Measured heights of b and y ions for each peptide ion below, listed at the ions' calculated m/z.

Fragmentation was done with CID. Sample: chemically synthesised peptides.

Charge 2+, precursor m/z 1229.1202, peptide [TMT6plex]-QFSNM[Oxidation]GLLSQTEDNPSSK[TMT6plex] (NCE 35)
pk 358.229 0.02 [b1]
pk 376.276 0.12 [y1]
pk 463.308 0.12 [y2]
pk 505.297 0.10 [b2]
pk 550.340 0.02 [y3]
pk 592.329 0.02 [b3]
pk 647.393 0.57 [y4]
pk 706.372 0.05 [b4]
pk 761.435 1.00 [y5]
pk 802.920 0.02 [y13(2+)]
pk 876.462 0.21 [y6]
pk 910.429 0.10 [b6]
pk 933.459 0.12 [y15(2+)]
pk 1005.505 0.14 [y7]
pk 1023.513 0.31 [b7]
pk 1050.510 0.02 [y17(2+)]
pk 1106.553 0.14 [y8]
pk 1136.597 0.26 [b8]
pk 1234.611 0.02 [y9]
pk 1321.643 0.38 [y10]
pk 1351.688 0.14 [b10]
pk 1434.727 0.21 [y11]
pk 1452.735 0.14 [b11]
pk 1547.811 0.05 [y12]
pk 1581.778 0.07 [b12]
pk 1604.833 0.07 [y13]
pk 1696.805 0.81 [b13]
pk 1751.868 0.05 [y14]
pk 1810.848 0.19 [b14]
pk 1907.901 0.02 [b15]
pk 1952.943 0.07 [y16]

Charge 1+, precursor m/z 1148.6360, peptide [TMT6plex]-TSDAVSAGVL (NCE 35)
pk 418.250 0.02 [b2]
pk 533.277 0.50 [b3]
pk 604.314 0.28 [b4]
pk 616.366 0.03 [y7]
pk 703.382 0.50 [b5]
pk 731.393 0.02 [y8]
pk 790.414 0.29 [b6]
pk 861.452 0.29 [b7]
pk 918.473 0.63 [b8]
pk 1017.541 1.00 [b9]

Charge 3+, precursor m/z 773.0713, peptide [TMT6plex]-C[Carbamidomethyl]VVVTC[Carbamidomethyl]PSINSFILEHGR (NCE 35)
pk 232.140 0.03 [y2]
pk 362.709 0.02 [y6(2+)]
pk 369.199 0.22 [y3]
pk 390.201 0.08 [b1]
pk 436.243 0.14 [y7(2+)]
pk 479.759 0.08 [y8(2+)]
pk 489.269 0.24 [b2]
pk 498.242 0.29 [y4]
pk 536.780 0.11 [y9(2+)]
pk 588.338 0.51 [b3]
pk 593.322 0.11 [y10(2+)]
pk 611.326 0.54 [y5]
pk 636.838 0.03 [y11(2+)]
pk 685.365 1.00 [y12(2+)]
pk 687.406 0.78 [b4]
pk 724.410 0.67 [y6]
pk 765.380 0.02 [y13(2+)]
pk 788.454 0.52 [b5]
pk 815.904 0.10 [y14(2+)]
pk 865.438 0.11 [y15(2+)]
pk 871.478 0.33 [y7]
pk 914.972 0.10 [y16(2+)]
pk 948.484 0.90 [b6]
pk 958.510 0.38 [y8]
pk 964.507 0.08 [y17(2+)]
pk 1043.537 0.14 [b16(2+)]
pk 1045.537 0.05 [b7]
pk 1072.047 0.10 [b17(2+)]
pk 1072.553 0.89 [y9]
pk 1132.569 0.13 [b8]
pk 1185.637 0.11 [y10]
pk 1245.653 0.14 [b9]
pk 1272.670 0.08 [y11]
pk 1359.696 0.03 [b10]
pk 1369.722 0.22 [y12]
pk 1446.728 0.02 [b11]